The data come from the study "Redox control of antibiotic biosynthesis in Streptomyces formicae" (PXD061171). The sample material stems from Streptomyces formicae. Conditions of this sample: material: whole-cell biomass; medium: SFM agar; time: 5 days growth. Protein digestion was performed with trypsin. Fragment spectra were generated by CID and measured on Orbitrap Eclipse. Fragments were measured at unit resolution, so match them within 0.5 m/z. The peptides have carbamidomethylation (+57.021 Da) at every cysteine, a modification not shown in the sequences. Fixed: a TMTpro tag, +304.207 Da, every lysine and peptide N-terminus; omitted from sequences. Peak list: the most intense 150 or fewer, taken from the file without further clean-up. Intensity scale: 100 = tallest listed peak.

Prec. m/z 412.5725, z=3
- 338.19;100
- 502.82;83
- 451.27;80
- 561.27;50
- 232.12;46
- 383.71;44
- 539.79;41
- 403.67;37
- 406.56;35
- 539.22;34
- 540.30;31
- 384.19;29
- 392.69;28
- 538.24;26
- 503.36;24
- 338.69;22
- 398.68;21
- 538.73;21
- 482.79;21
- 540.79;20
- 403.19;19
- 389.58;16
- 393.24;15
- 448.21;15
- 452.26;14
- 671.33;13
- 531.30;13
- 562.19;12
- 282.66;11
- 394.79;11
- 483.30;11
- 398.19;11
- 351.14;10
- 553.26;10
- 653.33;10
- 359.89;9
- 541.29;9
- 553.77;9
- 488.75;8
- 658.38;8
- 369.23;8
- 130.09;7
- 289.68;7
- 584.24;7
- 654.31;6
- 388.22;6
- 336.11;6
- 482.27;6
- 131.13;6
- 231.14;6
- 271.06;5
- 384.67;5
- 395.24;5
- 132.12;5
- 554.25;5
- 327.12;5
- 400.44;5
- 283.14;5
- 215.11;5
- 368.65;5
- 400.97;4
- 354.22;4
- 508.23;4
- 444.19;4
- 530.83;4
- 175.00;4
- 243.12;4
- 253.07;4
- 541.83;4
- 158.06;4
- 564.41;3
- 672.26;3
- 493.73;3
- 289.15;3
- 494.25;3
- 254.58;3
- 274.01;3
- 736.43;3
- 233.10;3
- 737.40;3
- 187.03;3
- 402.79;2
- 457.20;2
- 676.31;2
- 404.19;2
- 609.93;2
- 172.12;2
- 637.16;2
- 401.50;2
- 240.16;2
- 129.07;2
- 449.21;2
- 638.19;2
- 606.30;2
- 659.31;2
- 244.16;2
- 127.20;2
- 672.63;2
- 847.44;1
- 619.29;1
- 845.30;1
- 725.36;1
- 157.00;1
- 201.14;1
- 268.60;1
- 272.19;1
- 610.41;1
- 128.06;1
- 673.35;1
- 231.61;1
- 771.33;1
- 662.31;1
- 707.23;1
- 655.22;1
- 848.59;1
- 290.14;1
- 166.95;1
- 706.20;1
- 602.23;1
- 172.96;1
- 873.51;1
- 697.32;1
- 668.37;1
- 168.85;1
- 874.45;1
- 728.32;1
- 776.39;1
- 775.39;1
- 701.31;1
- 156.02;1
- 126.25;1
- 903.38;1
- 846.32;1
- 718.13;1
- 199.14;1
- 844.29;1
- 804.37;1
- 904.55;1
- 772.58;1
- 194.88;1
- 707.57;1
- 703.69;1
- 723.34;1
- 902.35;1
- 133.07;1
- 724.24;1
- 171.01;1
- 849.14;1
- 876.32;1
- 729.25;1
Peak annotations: y1 at 175.00; y2 at 232.12; y4 at 448.21; y5 at 561.27; y6 at 676.31; y7++ at 388.22; b3++ at 338.19; b4++ at 394.79; b6++ at 502.82; b7++ at 531.30; b3-NH3 or y6-H2O at 658.38; precursor-H2O+++ at 406.56; y4 iso1 at 449.21; y5 iso1 at 562.19
Ranked matches:
1. RVDLSEGR (99%)
Elemental formula: C45[13C]7H91N15[15N]2O17
Theoretical neutral mass: 1234.6954 Da
Error: +0.2 ppm
Share of listed intensity explained: 30%
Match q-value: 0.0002
Protein match: 4-hydroxyphenylpyruvate dioxygenase (KY5_7437c, A0A291QLY4)
Stretches of unproven order: S5-E6